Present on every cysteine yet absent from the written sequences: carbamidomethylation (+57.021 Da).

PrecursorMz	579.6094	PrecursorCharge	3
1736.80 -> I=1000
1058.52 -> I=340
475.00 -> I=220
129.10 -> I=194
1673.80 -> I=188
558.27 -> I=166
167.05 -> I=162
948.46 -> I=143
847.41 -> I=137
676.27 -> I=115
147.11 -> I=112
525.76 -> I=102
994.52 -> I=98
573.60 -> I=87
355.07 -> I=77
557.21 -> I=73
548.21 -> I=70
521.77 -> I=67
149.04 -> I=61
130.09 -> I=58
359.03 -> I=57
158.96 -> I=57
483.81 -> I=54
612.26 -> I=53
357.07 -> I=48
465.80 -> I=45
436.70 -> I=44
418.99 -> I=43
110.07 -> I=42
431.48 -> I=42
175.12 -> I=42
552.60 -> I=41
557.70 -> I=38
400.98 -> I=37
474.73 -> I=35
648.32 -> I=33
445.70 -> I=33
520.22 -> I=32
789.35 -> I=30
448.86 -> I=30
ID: ERM(ox)DQITAQKEEDK - 99%
PTMs: oxidation on M3
Formula: C69H117N21O29S
Calculated monoisotopic mass: 1735.8047 Da
Precursor mass error: +1.0 ppm
Matched intensity: 54%
Cleavages seen: 7 of 13
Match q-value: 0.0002
Source protein: Synaptopodin-2 (SYNPO2, Q9UMS6)
Precursor neutral mass: 1735.806 Da
Stretches of unproven order: E1-D4, A8-Q9, E11-D13
Interpreted peaks: y1 +K = 147.11, y4 +EED = 520.22, y5 +K = 648.32, y7 +AQ = 847.41, y8 +T = 948.46, y8^2+ = 474.73, b4 = 548.21, b5 +Q = 676.27, b6 +I = 789.35, b7^2+ +T = 445.70, y1-18 = 129.10, y1-17 = 130.09, b5-64 = 612.26, b7-18^2+ = 436.70, precursor-64^3+ = 558.27, precursor-18^3+ = 573.60, precursor = 1736.80

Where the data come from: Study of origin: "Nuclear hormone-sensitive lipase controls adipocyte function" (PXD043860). Taxon: Homo sapiens. Peptides were produced with trypsin as the protease. Acquisition was done on Q Exactive. Multiply charged fragments may be listed at their singly charged m/z, since the data were charge-deconvoluted.